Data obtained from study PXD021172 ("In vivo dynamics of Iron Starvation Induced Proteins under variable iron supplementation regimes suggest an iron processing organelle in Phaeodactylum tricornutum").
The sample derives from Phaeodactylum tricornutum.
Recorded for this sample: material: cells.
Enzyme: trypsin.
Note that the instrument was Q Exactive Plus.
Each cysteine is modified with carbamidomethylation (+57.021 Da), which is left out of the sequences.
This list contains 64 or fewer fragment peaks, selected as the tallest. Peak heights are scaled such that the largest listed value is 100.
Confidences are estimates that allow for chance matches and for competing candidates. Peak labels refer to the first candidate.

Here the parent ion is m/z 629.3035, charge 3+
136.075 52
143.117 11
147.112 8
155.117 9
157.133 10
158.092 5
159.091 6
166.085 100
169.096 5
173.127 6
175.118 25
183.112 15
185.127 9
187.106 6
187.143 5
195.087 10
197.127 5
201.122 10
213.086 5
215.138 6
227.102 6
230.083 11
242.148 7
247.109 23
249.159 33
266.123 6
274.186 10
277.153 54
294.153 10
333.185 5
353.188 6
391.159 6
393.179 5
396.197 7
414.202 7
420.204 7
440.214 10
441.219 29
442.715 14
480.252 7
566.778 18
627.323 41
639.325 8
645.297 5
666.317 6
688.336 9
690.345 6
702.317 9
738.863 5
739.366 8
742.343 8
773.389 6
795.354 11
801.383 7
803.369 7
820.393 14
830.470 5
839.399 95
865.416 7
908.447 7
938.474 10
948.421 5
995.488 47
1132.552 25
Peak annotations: 175.118 (y1 +R), 333.185 (y3 +AS), 480.252 (y4 +F), 627.323 (y5 +F), 742.343 (y6 +D), 839.399 (y7 +P), 420.204 (y7^2+), 938.474 (y8 +V), 995.488 (y9 +G), 1132.552 (y10 +H), 566.778 (y10^2+), 688.336 (y13^2+ +GSV), 738.863 (y14^2+ +T), 820.393 (y15^2+ +Y), 247.109 (b2 +VM(ox)), 948.421 (b9), 158.092 (y1-NH3), 183.112 (b2-CH4SO), 690.345 (b7-CH4SO), 169.096 (SV-H2O internal), 187.106 (SV internal), 195.087 (HG internal), 197.127 (VP internal), 213.086 (PD internal), 294.153 (VHG internal), 136.075 (immonium Y), 739.366 (y14^2+ iso1)
Best candidate: VM(ox)YTGSVHGVPDFFASR
Confidence in the match: 99%
Modified residues: oxidation on M2; Chemical formula: C85H124N22O25S; Calculated monoisotopic mass: 1884.8829 Da; Precursor mass error: +3.1 ppm; Source protein: ABC transporter domain-containing protein (PTTT1_LOCUS159, A0A8J9TC08); Location: 219-235; Order not shown by the fragments: V1-M2, G5-V7, A15-S16